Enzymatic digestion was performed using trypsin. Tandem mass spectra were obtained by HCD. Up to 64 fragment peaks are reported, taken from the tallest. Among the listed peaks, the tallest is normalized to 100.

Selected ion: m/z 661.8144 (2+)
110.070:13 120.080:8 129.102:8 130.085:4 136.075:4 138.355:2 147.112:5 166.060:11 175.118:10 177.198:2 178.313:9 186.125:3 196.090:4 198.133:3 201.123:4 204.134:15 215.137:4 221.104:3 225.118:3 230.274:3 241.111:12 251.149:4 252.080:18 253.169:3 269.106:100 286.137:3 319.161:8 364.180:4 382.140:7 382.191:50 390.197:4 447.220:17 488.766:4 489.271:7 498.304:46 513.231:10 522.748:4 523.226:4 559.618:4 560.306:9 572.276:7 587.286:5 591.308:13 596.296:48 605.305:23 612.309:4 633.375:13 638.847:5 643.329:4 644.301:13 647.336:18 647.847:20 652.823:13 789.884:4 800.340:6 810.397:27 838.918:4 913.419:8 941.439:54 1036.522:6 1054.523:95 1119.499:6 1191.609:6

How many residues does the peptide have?
12 residues.

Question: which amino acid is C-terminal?
It is lysine (K).

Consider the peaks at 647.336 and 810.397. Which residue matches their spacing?
A residue mass of 163.063, that of tyrosine (Y), matches the observed gap of 163.061.

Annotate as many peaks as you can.
147.11 y1, 204.13 y2, 319.16 y3, 390.20 y4, 447.22 y5, 560.31 y6, 647.34 y7, 810.40 y8, 941.44 y9, 1054.52 y10, 596.30 y11++, 269.11 b2, 382.19 b3, 513.23 b4, 1119.50 b10, 129.10 y1-H2O, 130.09 y1-NH3, 186.13 y2-H2O, 1036.52 y10-H2O, 587.29 y11-H2O++, 364.18 b3-H2O, 241.11 a2, 201.12 internal-SL, 251.15 internal-HL, 382.14 internal-MYS, 110.07 immonium H, 136.08 immonium Y

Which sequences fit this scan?
MHLMYSLGADGK
Chance of being right: 0.99

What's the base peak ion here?
Peak m/z 269.106 -> b2: the first 2 residues (MH), charge 1+.

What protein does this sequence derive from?
H/ACA ribonucleoprotein complex subunit NOP10 (FGENESH: predicted gene_8.202, A0A0K3CMT5, Rhodotorula toruloides), residues 1 to 12 (shared; other genes: 1).